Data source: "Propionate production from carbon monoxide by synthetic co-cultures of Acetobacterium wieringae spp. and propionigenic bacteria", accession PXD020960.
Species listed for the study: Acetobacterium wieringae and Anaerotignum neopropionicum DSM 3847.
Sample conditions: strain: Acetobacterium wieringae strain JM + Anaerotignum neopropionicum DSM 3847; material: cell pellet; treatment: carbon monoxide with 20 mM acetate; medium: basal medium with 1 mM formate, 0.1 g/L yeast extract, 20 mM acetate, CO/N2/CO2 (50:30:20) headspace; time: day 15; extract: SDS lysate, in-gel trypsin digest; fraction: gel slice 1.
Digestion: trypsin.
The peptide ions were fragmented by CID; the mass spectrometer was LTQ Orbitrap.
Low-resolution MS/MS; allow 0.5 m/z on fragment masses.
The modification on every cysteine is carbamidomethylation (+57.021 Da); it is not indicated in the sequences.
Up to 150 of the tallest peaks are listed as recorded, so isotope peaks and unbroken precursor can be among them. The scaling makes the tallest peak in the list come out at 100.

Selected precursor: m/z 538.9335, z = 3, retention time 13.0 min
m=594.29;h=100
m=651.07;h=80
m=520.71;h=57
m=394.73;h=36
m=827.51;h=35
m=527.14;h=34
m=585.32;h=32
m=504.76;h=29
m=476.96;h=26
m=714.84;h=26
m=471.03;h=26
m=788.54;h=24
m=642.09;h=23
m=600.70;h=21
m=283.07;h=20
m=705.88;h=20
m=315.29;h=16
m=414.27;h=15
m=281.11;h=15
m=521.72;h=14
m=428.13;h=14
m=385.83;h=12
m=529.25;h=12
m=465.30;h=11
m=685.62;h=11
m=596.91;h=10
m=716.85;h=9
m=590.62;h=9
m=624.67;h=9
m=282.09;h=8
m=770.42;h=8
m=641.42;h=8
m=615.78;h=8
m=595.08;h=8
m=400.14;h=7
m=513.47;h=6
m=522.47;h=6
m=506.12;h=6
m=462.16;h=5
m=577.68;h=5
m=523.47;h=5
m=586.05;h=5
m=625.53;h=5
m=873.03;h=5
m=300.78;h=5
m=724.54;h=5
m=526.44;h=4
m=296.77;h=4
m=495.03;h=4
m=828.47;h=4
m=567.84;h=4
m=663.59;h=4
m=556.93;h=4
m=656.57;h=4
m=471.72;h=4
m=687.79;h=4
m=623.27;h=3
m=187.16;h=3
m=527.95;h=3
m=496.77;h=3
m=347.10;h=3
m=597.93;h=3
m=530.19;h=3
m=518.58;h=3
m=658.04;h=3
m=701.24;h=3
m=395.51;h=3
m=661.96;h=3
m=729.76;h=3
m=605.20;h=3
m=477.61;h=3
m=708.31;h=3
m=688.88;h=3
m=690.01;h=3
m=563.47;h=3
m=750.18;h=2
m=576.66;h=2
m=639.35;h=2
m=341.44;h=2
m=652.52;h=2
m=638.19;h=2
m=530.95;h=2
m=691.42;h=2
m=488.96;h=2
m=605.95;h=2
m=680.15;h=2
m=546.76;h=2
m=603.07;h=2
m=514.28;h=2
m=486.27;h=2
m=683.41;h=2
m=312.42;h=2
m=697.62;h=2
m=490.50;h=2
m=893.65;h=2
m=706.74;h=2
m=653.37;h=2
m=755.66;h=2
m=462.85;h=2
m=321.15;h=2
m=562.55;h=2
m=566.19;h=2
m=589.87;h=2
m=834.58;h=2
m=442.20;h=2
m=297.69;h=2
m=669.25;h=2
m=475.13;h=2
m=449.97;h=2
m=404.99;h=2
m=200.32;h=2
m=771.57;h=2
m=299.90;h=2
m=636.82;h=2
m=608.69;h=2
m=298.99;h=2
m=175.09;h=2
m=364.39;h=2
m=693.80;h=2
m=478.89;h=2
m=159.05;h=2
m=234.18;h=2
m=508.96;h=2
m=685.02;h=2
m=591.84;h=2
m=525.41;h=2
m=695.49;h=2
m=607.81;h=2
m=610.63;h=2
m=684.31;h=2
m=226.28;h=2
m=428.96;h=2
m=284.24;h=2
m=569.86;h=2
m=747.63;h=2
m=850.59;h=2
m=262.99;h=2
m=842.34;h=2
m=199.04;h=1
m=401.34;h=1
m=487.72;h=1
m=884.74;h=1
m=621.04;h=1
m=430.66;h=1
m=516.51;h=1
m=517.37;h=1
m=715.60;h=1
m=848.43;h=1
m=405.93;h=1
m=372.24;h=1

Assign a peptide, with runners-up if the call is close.
DAQIGRGEPTQDTAR (prob. 99%)

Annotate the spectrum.
y(11)++ at 594.29; y(12)++ at 651.07; y(7)++ at 394.73; b(8) at 827.51; y(13)++ at 714.84; y(7) at 788.54; y(12)-H2O++ at 642.09; b(3) at 315.29; b(8)++ at 414.27; b(4) at 428.13; y(7)-H2O++ at 385.83; b(13)++ at 685.62; y(5) at 590.62; b(6) at 641.42; b(8) isotope at 828.47; b(2) at 187.16; y(6) at 691.42; b(4) isotope at 428.96

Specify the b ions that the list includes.
b2, b3, b4, b6, b8 and b13.

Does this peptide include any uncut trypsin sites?
Yes; the enzyme missed 1, after R6.

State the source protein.
Ornithine carbamoyltransferase (argF, A0A136WHU9, Anaerotignum neopropionicum), residues 76 to 90.

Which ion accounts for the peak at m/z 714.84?
m/z 714.84 = y(13)++; the last 13 residues (QIGRGEPTQDTAR), charge 2+.